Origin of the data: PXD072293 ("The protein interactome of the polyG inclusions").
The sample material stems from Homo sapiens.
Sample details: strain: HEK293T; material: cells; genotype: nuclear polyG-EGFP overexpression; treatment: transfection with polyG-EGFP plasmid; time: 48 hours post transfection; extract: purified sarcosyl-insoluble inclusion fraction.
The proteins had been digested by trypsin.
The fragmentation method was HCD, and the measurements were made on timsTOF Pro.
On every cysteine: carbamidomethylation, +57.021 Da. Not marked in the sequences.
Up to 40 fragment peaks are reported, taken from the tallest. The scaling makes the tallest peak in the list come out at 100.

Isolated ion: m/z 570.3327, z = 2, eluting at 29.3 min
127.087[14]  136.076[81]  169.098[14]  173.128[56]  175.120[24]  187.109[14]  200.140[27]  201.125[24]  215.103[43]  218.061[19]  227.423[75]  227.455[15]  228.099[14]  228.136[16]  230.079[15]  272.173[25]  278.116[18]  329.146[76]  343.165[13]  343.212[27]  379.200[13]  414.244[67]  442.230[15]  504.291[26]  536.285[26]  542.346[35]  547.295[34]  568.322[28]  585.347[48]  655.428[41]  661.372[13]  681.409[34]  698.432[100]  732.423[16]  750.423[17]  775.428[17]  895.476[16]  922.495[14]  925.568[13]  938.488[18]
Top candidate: VDNIIK(+43.01)AAPR 90%
Chemical formula: C49H86N16O15
Calculated mass: 1138.6459 Da
Precursor error: +4.4 ppm
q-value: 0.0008
Protein match: T-complex protein 1 subunit beta (CCT2, P78371)
Position in protein: 517-526
Protein's organism: Homo sapiens
Observed mass: 1138.651 Da
Explained peaks: y1 175.120 | y2 272.173 | y3 343.212 | y4 414.244 | y5 585.347 | y6 698.432 | y8 925.568 | b2 215.103 | b3 329.146 | b4 442.230 | y5-17 568.322 | y6-17 681.409 | a2 187.109 | int. AP 169.098 | int. NI-28 200.140 | int. NI 228.136 | int. DN 230.079 | int. DNI 343.165